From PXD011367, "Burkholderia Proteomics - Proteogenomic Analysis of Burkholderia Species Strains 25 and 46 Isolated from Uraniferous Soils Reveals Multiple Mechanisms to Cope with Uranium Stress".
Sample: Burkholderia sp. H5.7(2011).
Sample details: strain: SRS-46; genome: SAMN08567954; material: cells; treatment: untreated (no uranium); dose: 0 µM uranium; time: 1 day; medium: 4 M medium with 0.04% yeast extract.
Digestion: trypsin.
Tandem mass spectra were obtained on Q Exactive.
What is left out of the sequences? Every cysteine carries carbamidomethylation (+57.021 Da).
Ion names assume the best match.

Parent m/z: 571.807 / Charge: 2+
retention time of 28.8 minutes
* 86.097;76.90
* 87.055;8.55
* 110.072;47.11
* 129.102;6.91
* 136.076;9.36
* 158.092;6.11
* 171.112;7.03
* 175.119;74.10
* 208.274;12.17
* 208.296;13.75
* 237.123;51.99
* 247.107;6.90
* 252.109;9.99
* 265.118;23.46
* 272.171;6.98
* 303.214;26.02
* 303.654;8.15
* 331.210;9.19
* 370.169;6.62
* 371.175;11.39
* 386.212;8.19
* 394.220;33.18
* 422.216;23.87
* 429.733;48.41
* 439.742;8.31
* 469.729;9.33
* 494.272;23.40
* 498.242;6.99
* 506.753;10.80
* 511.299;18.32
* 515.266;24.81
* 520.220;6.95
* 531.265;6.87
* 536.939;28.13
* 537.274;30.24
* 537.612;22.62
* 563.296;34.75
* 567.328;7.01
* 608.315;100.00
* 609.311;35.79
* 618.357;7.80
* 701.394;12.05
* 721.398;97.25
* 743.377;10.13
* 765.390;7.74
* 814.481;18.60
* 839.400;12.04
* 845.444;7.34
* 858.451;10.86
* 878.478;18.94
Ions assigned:
  175.119 y1 +R
  331.210 y3 +GV
  494.272 y4 +Y
  608.315 y5 +N
  721.398 y6 +I
  858.451 y7 +H
  429.733 y7^2
  515.266 y9^2 +GN
  171.112 b2 +LG
  422.216 b4 +NH
  158.092 y1-NH3
  506.753 y9-NH3^2
  394.220 a4
  563.296 precursor-NH3^2
  252.109 int. NH
  86.097 imm(L/I)
  87.055 imm(N)
  110.072 imm(H)
  136.076 imm(Y)
Candidate: LGNHINYGVR, 99%
PTMs: none
Formula: C50H79N17O14
Theoretical neutral mass: 1141.5992 Da
Share of listed intensity explained: 59%
Neutral mass: 1141.599 Da
Order not shown by the fragments: G8-V9